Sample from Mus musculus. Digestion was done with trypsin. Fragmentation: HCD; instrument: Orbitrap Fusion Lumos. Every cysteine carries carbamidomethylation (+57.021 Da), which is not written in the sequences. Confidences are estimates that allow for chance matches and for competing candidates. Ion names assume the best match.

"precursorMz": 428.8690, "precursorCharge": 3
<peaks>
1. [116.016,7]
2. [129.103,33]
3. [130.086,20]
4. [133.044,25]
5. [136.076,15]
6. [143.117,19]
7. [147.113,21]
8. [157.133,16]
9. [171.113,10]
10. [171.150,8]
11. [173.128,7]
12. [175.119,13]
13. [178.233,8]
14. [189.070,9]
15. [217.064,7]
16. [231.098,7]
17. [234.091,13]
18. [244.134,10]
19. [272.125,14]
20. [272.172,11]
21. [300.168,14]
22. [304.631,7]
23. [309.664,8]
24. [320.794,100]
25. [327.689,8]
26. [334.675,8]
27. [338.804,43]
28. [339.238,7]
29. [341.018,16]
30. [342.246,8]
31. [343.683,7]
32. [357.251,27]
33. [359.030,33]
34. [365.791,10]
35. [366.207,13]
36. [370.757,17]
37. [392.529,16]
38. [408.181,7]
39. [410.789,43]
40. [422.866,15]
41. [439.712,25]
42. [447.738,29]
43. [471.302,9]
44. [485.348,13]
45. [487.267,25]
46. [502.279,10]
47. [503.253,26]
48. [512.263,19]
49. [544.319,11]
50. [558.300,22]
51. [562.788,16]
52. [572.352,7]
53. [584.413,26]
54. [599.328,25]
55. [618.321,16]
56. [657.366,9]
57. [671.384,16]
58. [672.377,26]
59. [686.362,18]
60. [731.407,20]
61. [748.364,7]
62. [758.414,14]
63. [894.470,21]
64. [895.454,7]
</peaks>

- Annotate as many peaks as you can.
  [(147.11, "y1 +K"), (618.32, "y5"), (309.66, "y5++"), (731.41, "y6 +L"), (366.21, "y6++"), (894.47, "y7 +Y"), (447.74, "y7++"), (512.26, "y8++ +E"), (562.79, "y9++ +T"), (129.10, "y1-H2O"), (130.09, "y1-NH3"), (503.25, "y8-H2O++"), (133.04, "a1"), (234.09, "a2"), (422.87, "prec-H2O+++"), (136.08, "Imm-Y")]

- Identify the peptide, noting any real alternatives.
  CTEYLDRAEK
Estimated confidence: very strong, 99%
Close rivals: none in contention
Likely co-fragmented peptide: DGVVKPLK (2+), giving b3 272.13, y3 357.25, y4 485.35, y5 584.41